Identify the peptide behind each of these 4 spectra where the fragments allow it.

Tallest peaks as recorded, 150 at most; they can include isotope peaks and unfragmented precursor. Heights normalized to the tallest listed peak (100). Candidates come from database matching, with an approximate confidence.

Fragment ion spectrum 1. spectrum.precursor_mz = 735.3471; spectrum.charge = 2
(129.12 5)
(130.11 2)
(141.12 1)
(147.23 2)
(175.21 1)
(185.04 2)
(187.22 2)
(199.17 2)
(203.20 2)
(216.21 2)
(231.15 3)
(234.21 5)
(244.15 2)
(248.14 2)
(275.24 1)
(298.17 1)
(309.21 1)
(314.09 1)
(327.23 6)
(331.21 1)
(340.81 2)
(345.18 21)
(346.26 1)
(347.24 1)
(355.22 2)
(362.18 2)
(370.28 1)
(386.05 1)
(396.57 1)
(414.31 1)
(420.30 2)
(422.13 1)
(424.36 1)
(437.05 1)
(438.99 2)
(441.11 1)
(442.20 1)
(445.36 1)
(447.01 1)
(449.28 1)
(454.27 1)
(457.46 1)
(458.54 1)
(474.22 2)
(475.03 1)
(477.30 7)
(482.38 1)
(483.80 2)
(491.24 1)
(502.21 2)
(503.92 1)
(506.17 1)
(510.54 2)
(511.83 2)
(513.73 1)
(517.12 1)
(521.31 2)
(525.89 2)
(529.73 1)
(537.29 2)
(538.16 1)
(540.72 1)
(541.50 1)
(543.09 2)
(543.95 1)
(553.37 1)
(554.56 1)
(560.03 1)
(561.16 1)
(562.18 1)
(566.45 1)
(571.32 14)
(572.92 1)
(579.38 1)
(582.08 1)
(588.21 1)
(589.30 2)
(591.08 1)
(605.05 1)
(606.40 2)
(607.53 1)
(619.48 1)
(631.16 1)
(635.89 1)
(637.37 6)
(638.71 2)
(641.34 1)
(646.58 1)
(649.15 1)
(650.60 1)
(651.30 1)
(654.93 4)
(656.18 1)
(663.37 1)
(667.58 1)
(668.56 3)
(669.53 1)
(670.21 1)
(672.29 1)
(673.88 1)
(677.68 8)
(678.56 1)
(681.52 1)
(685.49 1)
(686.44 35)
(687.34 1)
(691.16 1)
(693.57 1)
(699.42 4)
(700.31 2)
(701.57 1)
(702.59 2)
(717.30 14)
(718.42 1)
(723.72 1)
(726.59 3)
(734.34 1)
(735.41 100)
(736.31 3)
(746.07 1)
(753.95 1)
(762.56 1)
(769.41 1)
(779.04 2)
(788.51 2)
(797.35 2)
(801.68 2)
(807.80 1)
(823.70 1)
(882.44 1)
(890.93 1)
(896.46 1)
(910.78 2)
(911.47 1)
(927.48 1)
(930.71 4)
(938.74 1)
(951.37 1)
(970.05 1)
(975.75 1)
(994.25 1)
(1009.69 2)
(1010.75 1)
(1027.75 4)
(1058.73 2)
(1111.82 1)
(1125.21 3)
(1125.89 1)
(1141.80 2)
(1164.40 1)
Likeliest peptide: TET[+79.9663]QEKNTLPTK
Match confidence: low
Not ruled out: T[+79.9663]ETQEKNTLPTK (very low); TETQEKNT[+79.9663]LPTK (very low)
Species: Homo sapiens
Peak annotations, taking the likeliest candidate: y1 = 147.23, y2 = 248.14, y3 = 345.18, y8 = 930.71, b2 = 231.15, b6 = 797.35, b9 = 1125.21, y1-H2O = 129.12, y3-H2O = 327.23, b3-H3PO4 = 314.09, b4-H3PO4 = 442.20, b5-H3PO4 = 571.32, b5-H2O = 651.30, b6-H3PO4 = 699.42, b9-H3PO4 = 1027.75, a2 = 203.20, precursor-H3PO4++ = 686.44, precursor-H2O++ = 726.59, b6-H3PO4 isotope = 700.31

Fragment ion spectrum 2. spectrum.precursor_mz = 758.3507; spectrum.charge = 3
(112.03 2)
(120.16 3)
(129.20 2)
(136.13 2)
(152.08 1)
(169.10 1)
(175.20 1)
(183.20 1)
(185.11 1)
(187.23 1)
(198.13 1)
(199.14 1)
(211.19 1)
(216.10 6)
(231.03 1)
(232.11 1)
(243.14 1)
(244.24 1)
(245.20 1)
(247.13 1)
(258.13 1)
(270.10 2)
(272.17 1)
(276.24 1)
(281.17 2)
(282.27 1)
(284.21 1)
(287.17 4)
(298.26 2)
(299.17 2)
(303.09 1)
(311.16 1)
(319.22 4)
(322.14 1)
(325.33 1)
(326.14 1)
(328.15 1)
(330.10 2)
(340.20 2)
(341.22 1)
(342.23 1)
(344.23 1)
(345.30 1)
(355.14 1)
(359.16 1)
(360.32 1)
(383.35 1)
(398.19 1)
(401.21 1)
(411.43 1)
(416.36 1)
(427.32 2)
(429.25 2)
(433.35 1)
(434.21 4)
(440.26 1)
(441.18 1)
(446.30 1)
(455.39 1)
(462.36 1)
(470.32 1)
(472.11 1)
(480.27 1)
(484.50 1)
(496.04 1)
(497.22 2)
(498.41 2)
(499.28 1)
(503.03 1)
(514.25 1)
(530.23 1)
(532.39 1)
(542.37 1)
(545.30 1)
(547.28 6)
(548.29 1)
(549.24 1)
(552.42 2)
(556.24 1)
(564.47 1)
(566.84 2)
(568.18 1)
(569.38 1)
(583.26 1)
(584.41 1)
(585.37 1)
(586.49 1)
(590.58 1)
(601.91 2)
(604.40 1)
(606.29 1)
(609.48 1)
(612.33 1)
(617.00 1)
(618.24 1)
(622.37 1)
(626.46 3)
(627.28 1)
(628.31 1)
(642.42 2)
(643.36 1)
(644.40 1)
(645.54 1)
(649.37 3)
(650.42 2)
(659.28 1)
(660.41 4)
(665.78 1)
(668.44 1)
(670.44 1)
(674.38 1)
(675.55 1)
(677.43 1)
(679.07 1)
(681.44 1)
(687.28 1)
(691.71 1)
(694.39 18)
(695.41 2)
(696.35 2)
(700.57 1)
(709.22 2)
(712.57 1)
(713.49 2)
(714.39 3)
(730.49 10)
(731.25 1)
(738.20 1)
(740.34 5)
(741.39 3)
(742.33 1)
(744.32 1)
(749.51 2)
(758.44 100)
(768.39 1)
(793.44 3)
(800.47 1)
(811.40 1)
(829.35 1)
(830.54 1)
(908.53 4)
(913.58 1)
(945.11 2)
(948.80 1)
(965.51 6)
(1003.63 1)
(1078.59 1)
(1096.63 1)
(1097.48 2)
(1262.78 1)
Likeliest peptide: SQAPLESSLDS[+79.9663]LGDVFLDSGR
Match confidence: low
Not ruled out: SQAPLESS[+79.9663]LDSLGDVFLDSGR (very low); SQAPLES[+79.9663]SLDSLGDVFLDSGR (very low)
Species: Homo sapiens
Peak annotations, taking the likeliest candidate: y1 = 175.20, y2 = 232.11, y3 = 319.22, y4 = 434.21, y5 = 547.28, y6 = 694.39, y7 = 793.44, y8 = 908.53, y9 = 965.51, y10 = 1078.59, b2 = 216.10, b3 = 287.17, b5 = 497.22, b6 = 626.46, b7 = 713.49, b8 = 800.47, b9 = 913.58, y18-H3PO4++ = 945.11, b2-H2O = 198.13, b2-NH3 = 199.14, b3-NH3 = 270.10, b5-NH3 = 480.27, b11-H3PO4 = 1097.48, immonium F = 120.16, y5 isotope = 548.29, b6 isotope = 627.28

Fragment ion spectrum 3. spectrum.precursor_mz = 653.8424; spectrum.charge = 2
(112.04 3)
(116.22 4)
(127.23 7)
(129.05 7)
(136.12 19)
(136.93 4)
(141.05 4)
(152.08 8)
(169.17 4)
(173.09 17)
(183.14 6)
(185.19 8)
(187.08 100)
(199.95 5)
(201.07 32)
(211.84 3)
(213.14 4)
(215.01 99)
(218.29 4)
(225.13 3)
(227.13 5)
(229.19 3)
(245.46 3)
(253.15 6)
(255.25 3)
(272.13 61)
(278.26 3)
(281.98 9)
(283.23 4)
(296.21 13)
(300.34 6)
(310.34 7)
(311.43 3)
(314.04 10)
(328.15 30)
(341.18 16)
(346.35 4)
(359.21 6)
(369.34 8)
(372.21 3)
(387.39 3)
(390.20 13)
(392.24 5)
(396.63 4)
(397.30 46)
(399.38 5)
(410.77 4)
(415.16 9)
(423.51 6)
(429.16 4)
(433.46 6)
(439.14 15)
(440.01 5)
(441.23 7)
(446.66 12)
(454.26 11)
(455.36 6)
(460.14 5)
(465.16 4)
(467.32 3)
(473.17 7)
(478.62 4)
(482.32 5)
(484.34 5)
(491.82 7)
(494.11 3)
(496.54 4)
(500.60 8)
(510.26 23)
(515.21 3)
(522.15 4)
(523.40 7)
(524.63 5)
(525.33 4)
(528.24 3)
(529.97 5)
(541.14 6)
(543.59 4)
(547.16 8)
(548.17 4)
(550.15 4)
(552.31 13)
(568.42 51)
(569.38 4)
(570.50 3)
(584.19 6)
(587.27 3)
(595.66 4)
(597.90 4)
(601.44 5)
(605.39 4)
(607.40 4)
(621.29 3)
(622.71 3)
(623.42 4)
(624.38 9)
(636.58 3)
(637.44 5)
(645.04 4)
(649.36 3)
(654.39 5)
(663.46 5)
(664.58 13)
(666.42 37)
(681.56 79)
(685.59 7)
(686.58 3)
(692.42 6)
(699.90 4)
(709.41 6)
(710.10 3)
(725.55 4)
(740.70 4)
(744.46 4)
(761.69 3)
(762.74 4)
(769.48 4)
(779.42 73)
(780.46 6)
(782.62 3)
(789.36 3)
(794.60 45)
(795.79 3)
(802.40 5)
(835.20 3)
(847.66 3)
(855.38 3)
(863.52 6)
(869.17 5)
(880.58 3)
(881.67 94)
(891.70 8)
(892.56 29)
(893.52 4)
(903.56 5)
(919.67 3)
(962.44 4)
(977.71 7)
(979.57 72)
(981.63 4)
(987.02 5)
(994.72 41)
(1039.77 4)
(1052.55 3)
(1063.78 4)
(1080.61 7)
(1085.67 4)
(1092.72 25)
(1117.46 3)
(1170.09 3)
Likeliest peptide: DVLSLLNLS[+79.9663]PR
Match confidence: high
Modifications: phosphorylation on S9 | Species: Homo sapiens | Order not fixed by the main ion series: D1-V2, P10-R11
Peak annotations: y2 = 272.13, y3 = 439.14, y4 = 552.31, y5 = 666.42, y6 = 779.42, y6++ = 390.20, y7 = 892.56, y7++ = 446.66, y8 = 979.57, y9 = 1092.72, b2 = 215.01, b3 = 328.15, b4 = 415.16, y3-H3PO4 = 341.18, y4-H3PO4 = 454.26, y5-H3PO4 = 568.42, y6-H3PO4 = 681.56, y7-H3PO4 = 794.60, y8-H3PO4 = 881.67, y9-H3PO4 = 994.72, b4-H2O = 397.30, b5-H2O = 510.26, b6-H2O = 623.42, a2 = 187.08, y3 isotope = 440.01, y5-H3PO4 isotope = 569.38, y6 isotope = 780.46, y7-H3PO4 isotope = 795.79, y7 isotope = 893.52

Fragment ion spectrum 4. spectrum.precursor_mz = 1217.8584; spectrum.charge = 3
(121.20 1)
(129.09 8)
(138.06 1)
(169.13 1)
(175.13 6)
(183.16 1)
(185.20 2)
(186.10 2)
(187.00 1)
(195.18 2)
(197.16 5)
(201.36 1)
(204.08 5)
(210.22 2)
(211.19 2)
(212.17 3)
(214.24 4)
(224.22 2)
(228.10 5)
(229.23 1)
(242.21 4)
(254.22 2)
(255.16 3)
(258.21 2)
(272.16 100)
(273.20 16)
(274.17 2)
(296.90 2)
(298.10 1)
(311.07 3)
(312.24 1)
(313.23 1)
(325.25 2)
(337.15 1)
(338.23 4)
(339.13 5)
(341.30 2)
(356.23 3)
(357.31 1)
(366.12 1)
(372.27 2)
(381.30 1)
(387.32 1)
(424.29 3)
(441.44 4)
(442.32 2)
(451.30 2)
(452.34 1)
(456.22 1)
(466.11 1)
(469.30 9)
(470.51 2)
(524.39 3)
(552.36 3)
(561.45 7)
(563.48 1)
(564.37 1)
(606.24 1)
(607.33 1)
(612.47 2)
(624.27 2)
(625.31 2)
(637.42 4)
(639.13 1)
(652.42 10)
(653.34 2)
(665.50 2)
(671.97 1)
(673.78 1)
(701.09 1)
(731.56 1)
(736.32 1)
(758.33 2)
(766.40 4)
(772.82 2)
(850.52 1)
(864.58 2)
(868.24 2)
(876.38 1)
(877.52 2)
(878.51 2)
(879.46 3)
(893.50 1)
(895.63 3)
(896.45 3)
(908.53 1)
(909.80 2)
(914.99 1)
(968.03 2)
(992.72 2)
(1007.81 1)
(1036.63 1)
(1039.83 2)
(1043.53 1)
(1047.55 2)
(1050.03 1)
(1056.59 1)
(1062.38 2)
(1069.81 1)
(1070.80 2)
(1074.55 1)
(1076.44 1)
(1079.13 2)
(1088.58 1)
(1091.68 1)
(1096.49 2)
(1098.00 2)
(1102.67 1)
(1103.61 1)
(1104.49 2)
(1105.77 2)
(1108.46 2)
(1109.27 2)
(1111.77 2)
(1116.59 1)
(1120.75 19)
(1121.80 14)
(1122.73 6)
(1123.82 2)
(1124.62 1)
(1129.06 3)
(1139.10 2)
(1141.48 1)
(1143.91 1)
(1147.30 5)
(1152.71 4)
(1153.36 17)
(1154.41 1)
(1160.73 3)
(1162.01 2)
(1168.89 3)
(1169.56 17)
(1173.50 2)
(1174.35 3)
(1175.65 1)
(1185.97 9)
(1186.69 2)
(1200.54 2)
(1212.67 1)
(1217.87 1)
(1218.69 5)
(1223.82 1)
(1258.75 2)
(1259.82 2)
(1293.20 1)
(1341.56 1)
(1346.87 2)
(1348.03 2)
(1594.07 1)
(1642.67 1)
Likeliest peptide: KVQIPVSRPDPEPVS[+79.9663]DNEEDS[+79.9663]YDEEIHDPR
Match confidence: fairly high
Modifications: phosphorylation on S15 and phosphorylation on S21 | Species: Homo sapiens | Order not fixed by the main ion series: K1-V2, P5-D10, P11-E12, P13-E24, E25-I26, H27-D28
Peak annotations: y1 = 175.13, y2 = 272.16, y4 = 524.39, y6 = 766.40, y18++ = 1153.36, b2 = 228.10, b3 = 356.23, b4 = 469.30, b10 = 1120.75, b12 = 1346.87, y2-NH3 = 255.16, y19-H3PO4++ = 1168.89, b2-NH3 = 211.19, b3-H2O = 338.23, b3-NH3 = 339.13, b3 isotope = 357.31, b10 isotope = 1121.80, b12 isotope = 1348.03

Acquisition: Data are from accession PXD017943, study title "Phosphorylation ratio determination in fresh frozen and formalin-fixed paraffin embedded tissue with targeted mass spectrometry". Material from Homo sapiens was analysed. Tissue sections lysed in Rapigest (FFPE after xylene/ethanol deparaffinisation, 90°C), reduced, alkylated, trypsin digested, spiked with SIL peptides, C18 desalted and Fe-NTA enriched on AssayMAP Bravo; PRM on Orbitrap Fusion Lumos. Spectrometer: Orbitrap Fusion Lumos. Fragments were measured at unit resolution, so match them within 0.5 m/z.